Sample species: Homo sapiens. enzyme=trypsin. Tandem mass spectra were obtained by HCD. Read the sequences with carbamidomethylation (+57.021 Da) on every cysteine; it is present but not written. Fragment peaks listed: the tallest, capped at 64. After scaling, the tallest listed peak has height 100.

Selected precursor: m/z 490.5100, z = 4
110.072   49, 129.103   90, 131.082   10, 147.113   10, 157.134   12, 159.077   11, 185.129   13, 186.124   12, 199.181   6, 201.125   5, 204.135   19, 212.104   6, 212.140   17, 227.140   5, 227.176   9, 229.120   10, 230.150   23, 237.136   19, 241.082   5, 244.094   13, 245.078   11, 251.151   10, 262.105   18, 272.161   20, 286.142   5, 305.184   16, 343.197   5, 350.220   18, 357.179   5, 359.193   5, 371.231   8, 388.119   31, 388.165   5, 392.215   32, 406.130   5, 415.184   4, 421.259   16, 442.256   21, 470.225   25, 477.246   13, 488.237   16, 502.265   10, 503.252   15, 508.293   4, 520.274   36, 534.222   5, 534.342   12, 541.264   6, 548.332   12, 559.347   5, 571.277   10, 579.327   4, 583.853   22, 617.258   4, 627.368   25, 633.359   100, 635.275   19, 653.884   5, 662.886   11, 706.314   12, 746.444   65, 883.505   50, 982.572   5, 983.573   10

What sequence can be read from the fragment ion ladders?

Converting the precursor at m/z 490.5100 (4+) to neutral mass gives 1958.011 Da.

y ladder from the C-terminus, baseline water + proton = 19.018:
y1 147.113: +128.095 = K
y2 204.135: +57.022 = G
y3 305.184: +101.049 = T
y4 392.215: +87.031 = S
y5 520.274: +128.059 = Q
y6 633.359: +113.085 = L/I
y7 746.444: +113.085 = L/I
y8 883.505: +137.061 = H
y9 982.572: +99.067 = V
From the last y ion up to MH+: 976.45 = residues not identified by this step

In the b series, reading runs from the N-terminus and begins at a proton (1.007):
b2 230.150: +229.143 = a gap, perhaps K + T
b3 359.193: +129.043 = E
b4 488.237: +129.044 = E
b5 635.275: +147.038 = M(+15.99)
b6 706.314: +71.039 = A

Joining the ladders at b 706.314 and y 982.572: 271.14 = a gap, perhaps D + R

Sequence with mass gaps: {229.143}EEM[Oxidation]A{271.14}VHLLQSTGK. L = Leu or Ile.

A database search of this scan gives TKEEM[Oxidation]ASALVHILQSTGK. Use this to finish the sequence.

229.143 Da is TK, whose residues add up to 229.143.
271.14 Da is SAL, whose residues add up to 271.153.
Whole peptide: calculated 1958.014 Da, measured 1958.011.

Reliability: very high
Peak labels:
m/z 110.072: immonium H
m/z 129.103: y1-H2O
m/z 131.082: internal AS-CO
m/z 147.113: y1
m/z 157.134: internal AL-CO
m/z 159.077: internal AS
m/z 185.129: internal AL
m/z 186.124: y2-H2O
m/z 199.181: internal IL-CO
m/z 204.135: y2
m/z 212.140: b2-H2O
m/z 227.176: internal IL
m/z 230.150: b2
m/z 237.136: internal VH
m/z 251.151: internal HI
m/z 272.161: internal SAL
m/z 305.184: y3
m/z 343.197: internal ASAL
m/z 350.220: internal LVH
m/z 359.193: b3
m/z 371.231: internal SALV
m/z 388.119: internal EEM[Oxidation]-H2O
m/z 388.165: b7-H2O(2+)
m/z 392.215: y4
m/z 406.130: internal EEM[Oxidation]
m/z 421.259: internal ALVH
m/z 442.256: y8(2+)
m/z 470.225: b4-H2O
m/z 488.237: b4
m/z 502.265: y5-H2O
m/z 503.252: y5-NH3
m/z 520.274: y5
m/z 534.222: internal KEEM[Oxidation]
m/z 548.332: y10(2+)
m/z 571.277: b5-CH4SO
m/z 583.853: y11(2+)
m/z 617.258: b5-H2O
m/z 627.368: y12(2+)
m/z 633.359: y6
m/z 635.275: b5
m/z 653.884: y13-H2O(2+)
m/z 662.886: y13(2+)
m/z 706.314: b6
m/z 746.444: y7
m/z 883.505: y8
m/z 982.572: y9